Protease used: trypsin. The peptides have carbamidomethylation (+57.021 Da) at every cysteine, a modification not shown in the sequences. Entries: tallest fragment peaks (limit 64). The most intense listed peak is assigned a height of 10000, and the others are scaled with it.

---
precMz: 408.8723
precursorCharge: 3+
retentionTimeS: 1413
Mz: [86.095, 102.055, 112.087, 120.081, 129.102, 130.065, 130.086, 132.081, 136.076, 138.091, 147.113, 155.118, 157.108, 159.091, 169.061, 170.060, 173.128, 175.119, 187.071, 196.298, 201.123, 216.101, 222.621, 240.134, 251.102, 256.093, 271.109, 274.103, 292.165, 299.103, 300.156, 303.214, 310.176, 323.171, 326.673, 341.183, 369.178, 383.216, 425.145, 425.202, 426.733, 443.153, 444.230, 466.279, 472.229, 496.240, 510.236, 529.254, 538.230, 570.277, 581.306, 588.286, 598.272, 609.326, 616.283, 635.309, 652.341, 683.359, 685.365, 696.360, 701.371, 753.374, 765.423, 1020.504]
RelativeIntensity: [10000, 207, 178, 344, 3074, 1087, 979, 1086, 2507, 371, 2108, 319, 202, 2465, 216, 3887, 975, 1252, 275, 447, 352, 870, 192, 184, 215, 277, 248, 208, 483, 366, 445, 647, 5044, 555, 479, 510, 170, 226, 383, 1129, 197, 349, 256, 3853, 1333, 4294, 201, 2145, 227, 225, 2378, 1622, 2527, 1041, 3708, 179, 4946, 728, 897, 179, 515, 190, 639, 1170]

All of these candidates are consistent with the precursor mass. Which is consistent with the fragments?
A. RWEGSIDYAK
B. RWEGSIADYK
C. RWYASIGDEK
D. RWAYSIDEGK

B; RWEGSIADYK. The b and y ions that match come to 8 for A, 10 for B, 1 for C and 1 for D.

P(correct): 99%
Peaks accounted for: 86.095 is L/I immonium, 102.055 is E immonium, 112.087 is R-NH3 immonium, 129.102 is y1-H2O, 130.086 is y1-NH3, 136.076 is Y immonium, 147.113 is y1, 159.091 is W immonium, 169.061 is internal-EG-H2O, 173.128 is internal-SI-CO, 187.071 is internal-EG, 201.123 is internal-SI, 256.093 is internal-EGS-H2O, 274.103 is internal-EGS, 292.165 is y2-H2O, 300.156 is internal-IAD, 310.176 is y2, 425.202 is y3, 444.230 is a3, 472.229 is b3, 496.240 is y4, 529.254 is b4, 588.286 is a5, 598.272 is b5-H2O, 609.326 is y5, 616.283 is b5, 696.360 is y6, 753.374 is y7